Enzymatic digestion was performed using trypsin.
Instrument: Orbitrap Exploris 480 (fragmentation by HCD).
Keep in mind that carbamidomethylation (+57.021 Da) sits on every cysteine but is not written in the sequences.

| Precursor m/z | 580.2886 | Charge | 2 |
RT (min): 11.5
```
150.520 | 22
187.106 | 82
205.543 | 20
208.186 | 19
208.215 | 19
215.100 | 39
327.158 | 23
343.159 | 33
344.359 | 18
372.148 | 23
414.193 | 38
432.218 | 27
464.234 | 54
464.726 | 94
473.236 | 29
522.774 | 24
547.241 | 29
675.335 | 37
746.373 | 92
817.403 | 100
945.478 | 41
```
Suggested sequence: DVQAAKDDAAR
ID confidence: high
Runners-up: none in contention
PTMs: none | Elemental formula: C46H78N16O19 | Calculated monoisotopic mass: 1158.5629 Da | Cleavages seen: 7 of 10 | Observed mass: 1158.563 Da | Residues the ladder does not order: D8-R11
Ions assigned:
```
150.520 | 22 "unassigned"
187.106 | 82 "a2"
205.543 | 20 "unassigned"
208.186 | 19 "unassigned"
208.215 | 19 "unassigned"
215.100 | 39 "b2"
327.158 | 23 "unassigned"
343.159 | 33 "b3"
344.359 | 18 "unassigned"
372.148 | 23 "unassigned"
414.193 | 38 "b4"
432.218 | 27 "y4"
464.234 | 54 "y9-H2O²⁺"
464.726 | 94 "y9-NH3²⁺"
473.236 | 29 "y9²⁺"
522.774 | 24 "y10²⁺"
547.241 | 29 "y5"
675.335 | 37 "y6"
746.373 | 92 "y7"
817.403 | 100 "y8"
945.478 | 41 "y9"
```